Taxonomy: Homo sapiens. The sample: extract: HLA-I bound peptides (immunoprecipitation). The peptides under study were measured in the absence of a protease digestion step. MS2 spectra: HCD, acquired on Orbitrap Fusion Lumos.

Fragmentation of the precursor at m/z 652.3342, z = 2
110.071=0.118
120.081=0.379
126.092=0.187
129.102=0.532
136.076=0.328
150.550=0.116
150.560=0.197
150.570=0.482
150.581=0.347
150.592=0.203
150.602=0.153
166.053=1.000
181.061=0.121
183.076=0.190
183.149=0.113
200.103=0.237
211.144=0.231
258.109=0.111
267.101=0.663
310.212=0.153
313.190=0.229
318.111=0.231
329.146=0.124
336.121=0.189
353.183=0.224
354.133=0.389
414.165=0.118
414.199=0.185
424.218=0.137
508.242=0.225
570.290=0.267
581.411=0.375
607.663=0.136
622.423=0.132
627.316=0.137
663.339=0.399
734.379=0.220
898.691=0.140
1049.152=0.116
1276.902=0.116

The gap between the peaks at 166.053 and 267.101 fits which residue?
The step is 101.048; threonine (T) has residue mass 101.048 and matches it.

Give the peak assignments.
166.053: y1 +M[+15.9949] | 267.101: y2 +T | 354.133: y3 +S | 663.339: y6 +PLV | 734.379: y7 +A | 200.103: b2 +AQ | 329.146: b3 +E | 570.290: b5 +QI | 336.121: y3-H2O | 183.076: b2-NH3 | 310.212: internal PLV | 313.190: internal QIA

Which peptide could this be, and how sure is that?
AQEQIAPLVSTM[+15.9949], 0.99

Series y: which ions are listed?
y1, y2, y3, y6 and y7.

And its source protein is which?
Short/branched chain specific acyl-CoA dehydrogenase, mitochondrial (ACADSB, P45954), residues 72 to 83.

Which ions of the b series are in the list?
b2, b3 and b5.